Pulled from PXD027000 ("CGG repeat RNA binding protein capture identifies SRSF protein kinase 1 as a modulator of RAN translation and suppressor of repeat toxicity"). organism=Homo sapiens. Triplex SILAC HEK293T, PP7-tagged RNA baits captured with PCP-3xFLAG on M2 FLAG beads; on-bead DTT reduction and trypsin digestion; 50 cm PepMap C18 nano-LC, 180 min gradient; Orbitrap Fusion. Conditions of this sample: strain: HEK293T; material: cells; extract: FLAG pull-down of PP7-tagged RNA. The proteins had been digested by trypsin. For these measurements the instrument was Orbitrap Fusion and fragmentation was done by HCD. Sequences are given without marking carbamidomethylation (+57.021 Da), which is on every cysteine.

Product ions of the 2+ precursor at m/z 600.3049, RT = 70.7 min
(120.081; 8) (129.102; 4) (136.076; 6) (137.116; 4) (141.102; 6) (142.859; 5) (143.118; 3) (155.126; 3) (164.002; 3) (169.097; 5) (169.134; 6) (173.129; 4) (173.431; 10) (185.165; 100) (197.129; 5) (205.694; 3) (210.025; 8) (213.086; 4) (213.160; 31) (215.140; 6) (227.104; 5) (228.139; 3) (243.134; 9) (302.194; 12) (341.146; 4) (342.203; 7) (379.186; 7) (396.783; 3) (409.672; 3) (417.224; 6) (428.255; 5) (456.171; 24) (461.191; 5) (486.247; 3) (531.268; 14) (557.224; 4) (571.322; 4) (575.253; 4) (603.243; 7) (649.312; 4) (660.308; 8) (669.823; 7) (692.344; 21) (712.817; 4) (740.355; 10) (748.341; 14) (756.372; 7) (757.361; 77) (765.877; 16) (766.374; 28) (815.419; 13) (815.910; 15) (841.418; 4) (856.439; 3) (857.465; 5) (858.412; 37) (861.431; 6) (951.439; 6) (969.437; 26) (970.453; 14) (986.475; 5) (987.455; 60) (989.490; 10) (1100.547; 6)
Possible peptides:
1. VIETPENDFK[Label:13C(6)15N(2)] [0.99]
Modified residues: a heavy SILAC label on K10 | Formula: C47[13C]6H82N10[15N]2O19 | Precursor error: -0.7 ppm | Bonds covered: 9 of 9 | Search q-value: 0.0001 | Protein: Nuclear speckle splicing regulatory protein 1 (NSRP1, Q9H0G5) | Precursor neutral mass: 1198.595 Da | Residues whose order the peaks leave open: none
Marked peaks:
imm. F	120.081
y1-H2O	137.116
y1	155.126
a2	185.165
b2	213.160
int(IE-CO)	215.140
int(PE)	227.104
int(IE)	243.134
y2	302.194
int(PEN)	341.146
b3	342.203
y6^2+	379.186
y3	417.224
int(PEND)	456.171
y4	531.268
int(PENDF)	603.243
y5	660.308
y6	757.361
b7-NH3	766.374
y7	858.412
y8-H2O	969.437
y8	987.455
y9	1100.547